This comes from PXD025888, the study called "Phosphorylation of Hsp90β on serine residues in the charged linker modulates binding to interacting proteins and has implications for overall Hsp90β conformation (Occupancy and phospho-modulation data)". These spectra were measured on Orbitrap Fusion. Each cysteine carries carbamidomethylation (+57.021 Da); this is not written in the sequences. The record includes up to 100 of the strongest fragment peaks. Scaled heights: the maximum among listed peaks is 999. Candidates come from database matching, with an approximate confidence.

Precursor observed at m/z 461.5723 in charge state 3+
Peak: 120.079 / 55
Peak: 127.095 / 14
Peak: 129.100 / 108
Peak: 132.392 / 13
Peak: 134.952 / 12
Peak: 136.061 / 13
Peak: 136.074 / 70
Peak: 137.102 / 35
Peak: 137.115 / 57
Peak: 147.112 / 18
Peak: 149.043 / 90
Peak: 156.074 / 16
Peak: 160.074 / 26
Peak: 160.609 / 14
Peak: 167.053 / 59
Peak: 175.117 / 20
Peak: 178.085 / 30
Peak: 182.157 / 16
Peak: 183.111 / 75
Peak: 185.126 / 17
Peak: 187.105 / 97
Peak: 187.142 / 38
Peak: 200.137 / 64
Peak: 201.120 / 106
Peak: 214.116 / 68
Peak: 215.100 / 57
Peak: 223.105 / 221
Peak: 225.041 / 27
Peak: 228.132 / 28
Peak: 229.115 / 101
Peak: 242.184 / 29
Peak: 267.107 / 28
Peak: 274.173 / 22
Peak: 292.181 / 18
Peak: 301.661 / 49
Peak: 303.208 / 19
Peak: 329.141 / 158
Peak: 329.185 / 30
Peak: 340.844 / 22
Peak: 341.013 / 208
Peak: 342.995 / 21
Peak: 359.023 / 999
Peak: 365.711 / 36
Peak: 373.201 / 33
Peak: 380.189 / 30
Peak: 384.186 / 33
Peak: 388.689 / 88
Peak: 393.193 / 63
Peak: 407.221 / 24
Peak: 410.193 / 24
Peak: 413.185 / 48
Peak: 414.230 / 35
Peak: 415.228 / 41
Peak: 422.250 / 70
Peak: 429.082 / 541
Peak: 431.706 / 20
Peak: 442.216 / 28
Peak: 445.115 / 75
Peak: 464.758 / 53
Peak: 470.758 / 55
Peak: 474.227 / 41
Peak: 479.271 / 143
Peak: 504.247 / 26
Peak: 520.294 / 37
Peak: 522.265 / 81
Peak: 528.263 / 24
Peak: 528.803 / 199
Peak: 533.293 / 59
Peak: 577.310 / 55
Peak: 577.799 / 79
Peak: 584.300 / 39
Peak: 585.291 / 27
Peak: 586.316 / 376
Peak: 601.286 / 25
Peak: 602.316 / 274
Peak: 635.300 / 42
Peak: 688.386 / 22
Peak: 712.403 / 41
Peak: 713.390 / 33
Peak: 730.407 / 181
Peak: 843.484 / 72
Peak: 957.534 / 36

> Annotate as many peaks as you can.
147.112 is y1; 303.208 is y2; 533.293 is y4; 528.263 is y8++; 577.799 is y9++; 635.300 is y10++; 229.115 is b2; 442.216 is b4; 129.100 is y1-H2O; 414.230 is y3-H2O; 415.228 is y3-NH3; 602.316 is y5-H3PO4; 301.661 is y5-H3PO4++; 730.407 is y6-H3PO4; 365.711 is y6-H3PO4++; 843.484 is y7-H3PO4; 422.250 is y7-H3PO4++; 957.534 is y8-H3PO4; 479.271 is y8-H3PO4++; 528.803 is y9-H3PO4++; 586.316 is y10-H3PO4++; 201.120 is a2; 329.141 is int DVN

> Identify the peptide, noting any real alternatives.
LDVNIKS(+79.97)TERK (0.98)

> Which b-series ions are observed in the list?
b2 and b4.